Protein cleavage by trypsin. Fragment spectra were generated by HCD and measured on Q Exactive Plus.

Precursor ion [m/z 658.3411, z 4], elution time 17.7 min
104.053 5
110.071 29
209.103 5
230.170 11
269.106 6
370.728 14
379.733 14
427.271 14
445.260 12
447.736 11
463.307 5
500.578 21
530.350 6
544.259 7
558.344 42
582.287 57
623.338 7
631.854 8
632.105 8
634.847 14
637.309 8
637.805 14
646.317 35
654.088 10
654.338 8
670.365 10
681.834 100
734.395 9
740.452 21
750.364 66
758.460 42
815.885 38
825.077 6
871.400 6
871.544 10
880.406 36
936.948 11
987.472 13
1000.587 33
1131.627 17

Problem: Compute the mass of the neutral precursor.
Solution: First m/z − 1.00728, then × 4: 2629.335 Da.

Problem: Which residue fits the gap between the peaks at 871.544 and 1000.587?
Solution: The match is glutamate (E): gap 129.043, residue mass 129.043.

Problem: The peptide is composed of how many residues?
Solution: 20 residues in total.

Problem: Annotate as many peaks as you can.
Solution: y2 +SK[TMT6plex] at 463.31, y3 +C[Carbamidomethyl] at 623.34, y5^2 +RD at 447.74, y8^2 +PGD at 582.29, y9^2 +Q at 646.32, y10^2 +A at 681.83, y11^2 +H at 750.36, y11^3 at 500.58, y12^2 +M at 815.89, y12^3 at 544.26, y13^2 +E at 880.41, y14^2 +I at 936.95, y15^2 +T at 987.47, b3 +[TMT6plex]-AGS at 445.26, b4 +I at 558.34, b6 +VT at 758.46, b7 +I at 871.54, b8 +E at 1000.59, b9 +M at 1131.63, b10^2 +H at 634.85, b11^2 +A at 670.37, b12^2 +Q at 734.40, y9-H2O^2 at 637.31, y9-NH3^2 at 637.81, y13-H2O^2 at 871.40, b6-H2O at 740.45, a4 at 530.35, precursor-NH3^4 at 654.09, internal-HA at 209.10, internal-MH at 269.11, M immonium at 104.05, H immonium at 110.07, cleaved tag at 230.17, precursor-NH3^4 13C at 654.34

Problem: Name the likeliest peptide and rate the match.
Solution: {"[TMT6plex]-AGSIVTIEMHAQPGDRDC[Carbamidomethyl]SK[TMT6plex]": "99%"}

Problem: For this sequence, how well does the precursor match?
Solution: Computed m/z 658.3412, giving -0.2 ppm error.

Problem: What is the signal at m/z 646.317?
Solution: The m/z 646.317 peak is y9^2, meaning the last 9 residues (QPGDRDCSK), charge 2+.

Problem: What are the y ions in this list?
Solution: y2, y3, y5, y8, y9, y10, y11, y12, y13, y14 and y15.